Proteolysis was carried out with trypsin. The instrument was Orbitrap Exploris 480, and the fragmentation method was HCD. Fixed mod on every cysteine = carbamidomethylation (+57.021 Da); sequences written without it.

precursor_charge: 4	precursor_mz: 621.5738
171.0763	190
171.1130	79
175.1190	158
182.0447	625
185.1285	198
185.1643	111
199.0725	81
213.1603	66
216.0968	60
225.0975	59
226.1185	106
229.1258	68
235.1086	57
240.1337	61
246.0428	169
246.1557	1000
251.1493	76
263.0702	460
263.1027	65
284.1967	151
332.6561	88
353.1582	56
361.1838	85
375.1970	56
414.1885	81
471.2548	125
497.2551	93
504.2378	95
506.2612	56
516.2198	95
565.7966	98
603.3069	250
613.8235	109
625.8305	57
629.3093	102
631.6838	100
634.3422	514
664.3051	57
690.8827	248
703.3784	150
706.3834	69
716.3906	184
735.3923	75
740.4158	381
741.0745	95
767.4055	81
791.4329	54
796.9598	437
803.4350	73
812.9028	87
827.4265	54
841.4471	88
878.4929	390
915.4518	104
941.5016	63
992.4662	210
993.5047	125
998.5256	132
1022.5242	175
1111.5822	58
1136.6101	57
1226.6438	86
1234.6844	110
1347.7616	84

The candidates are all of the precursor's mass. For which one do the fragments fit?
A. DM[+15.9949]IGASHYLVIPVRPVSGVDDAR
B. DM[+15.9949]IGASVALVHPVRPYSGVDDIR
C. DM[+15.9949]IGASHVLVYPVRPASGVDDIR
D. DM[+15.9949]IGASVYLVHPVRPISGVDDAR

Final answer: A, DM[+15.9949]IGASHYLVIPVRPVSGVDDAR. Count the b and y ions that match: 13 for A, 5 for B, 7 for C and 7 for D.

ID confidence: almost certain
Labelled peaks: 171.1130 is int. IG, 175.1190 is y1, 185.1643 is int. LV-CO, 199.0725 is b2-CH4SO, 213.1603 is int. LV, 216.0968 is int. GAS, 225.0975 is int. SH, 246.1557 is y2, 263.0702 is b2, 353.1582 is int. GASH, 361.1838 is y3, 625.8305 is y12-NH3²⁺, 631.6838 is y17³⁺, 634.3422 is y12²⁺, 664.3051 is b7-CH4SO, 690.8827 is y13²⁺, 703.3784 is y20³⁺, 740.4158 is y14²⁺, 741.0745 is y21³⁺, 796.9598 is y15²⁺, 878.4929 is y16²⁺, 915.4518 is y9